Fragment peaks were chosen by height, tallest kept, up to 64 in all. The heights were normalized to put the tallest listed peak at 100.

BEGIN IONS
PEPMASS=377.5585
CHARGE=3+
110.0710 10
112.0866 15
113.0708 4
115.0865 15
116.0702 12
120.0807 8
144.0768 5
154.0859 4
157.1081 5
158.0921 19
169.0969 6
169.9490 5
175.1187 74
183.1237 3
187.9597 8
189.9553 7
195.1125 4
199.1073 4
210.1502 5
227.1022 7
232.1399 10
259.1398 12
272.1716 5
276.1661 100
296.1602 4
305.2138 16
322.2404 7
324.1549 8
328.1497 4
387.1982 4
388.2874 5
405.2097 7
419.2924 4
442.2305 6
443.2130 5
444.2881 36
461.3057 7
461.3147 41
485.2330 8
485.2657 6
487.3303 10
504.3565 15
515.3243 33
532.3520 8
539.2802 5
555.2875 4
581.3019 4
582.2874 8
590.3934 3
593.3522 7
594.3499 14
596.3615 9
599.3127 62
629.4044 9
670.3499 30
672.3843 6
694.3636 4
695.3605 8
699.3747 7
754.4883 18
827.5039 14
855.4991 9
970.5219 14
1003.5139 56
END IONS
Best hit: (tmtpro)-RAPPETR (99%)
Chemical formula: C42[13C]7H84N14[15N]2O14
Monoisotopic mass: 1129.6528 Da
Matched intensity: 61%
Bonds covered: 6 of 6
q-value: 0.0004
Protein: Thiosulfate sulfurtransferase (Tst, P52196)
Precursor neutral mass: 1129.654 Da
Matched peaks: 112.09: imm R-NH3, 157.11: y1-H2O, 158.09: y1-NH3, 169.10: int AP, 175.12: y1, 195.11: int PP, 199.11: int PE-CO, 227.10: int PE, 259.14: y2-NH3, 276.17: y2, 305.21: tag ion, 324.15: int PPE, 328.15: int PET, 387.20: y3-H2O, 405.21: y3, 461.31: b1, 485.23: y4-NH3, 504.36: a2, 515.32: b2-NH3, 532.35: b2, 581.30: y5-H2O, 582.29: y5-NH3, 599.31: y5, 629.40: b3, 670.35: y6, 827.50: a5, 855.50: b5

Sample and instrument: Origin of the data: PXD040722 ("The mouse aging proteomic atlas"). Source species: Mus musculus. Protease for the digest: trypsin. The peptides were measured on Orbitrap Fusion Lumos.